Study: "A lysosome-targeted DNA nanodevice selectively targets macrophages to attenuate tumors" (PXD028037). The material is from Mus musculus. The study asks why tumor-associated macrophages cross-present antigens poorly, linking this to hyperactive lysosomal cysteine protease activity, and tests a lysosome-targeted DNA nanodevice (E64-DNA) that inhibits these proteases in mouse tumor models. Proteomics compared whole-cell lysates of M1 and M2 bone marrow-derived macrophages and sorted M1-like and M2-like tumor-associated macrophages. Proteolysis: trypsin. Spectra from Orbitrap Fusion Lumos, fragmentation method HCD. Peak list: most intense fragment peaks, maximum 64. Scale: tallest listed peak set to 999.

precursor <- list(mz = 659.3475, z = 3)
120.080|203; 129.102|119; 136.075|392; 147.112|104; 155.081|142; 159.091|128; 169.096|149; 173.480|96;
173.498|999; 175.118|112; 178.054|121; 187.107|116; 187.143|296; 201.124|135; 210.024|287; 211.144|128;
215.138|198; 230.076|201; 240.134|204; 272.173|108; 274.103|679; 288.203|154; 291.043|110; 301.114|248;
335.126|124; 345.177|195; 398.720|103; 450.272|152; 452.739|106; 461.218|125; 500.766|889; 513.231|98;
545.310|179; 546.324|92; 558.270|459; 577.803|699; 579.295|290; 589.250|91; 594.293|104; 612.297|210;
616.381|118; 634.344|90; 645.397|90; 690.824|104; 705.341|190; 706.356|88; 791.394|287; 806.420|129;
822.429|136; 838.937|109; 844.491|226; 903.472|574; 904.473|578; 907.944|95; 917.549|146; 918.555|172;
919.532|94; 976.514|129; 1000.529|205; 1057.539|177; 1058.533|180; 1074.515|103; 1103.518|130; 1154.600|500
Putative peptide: TGDVPAAPLPGPPNITMATR
Confidence: 0.99
Mods: none | Formula: C86H142N24O27S | Calculated monoisotopic mass: 1975.0197 Da | Precursor mass error: +0.5 ppm | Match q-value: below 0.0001 | Protein match: Serine/threonine-protein phosphatase 4 regulatory subunit 1 (Ppp4r1, Q8K2V1) | Precursor neutral mass: 1975.021 Da
Peak annotations:
m/z 175.118: y1
m/z 240.134: PAA internal
m/z 274.103: b3
m/z 450.272: PAAPL internal
m/z 461.218: y4-NH3
m/z 500.766: y9²⁺
m/z 577.803: y11²⁺
m/z 579.295: y5
m/z 594.293: b7-H2O
m/z 612.297: b7
m/z 634.344: y12²⁺
m/z 806.420: y7
m/z 822.429: b9
m/z 903.472: y8
m/z 904.473: y8 M+1
m/z 976.514: b11
m/z 1000.529: y9
m/z 1057.539: y10
m/z 1058.533: y10 M+1
m/z 1154.600: y11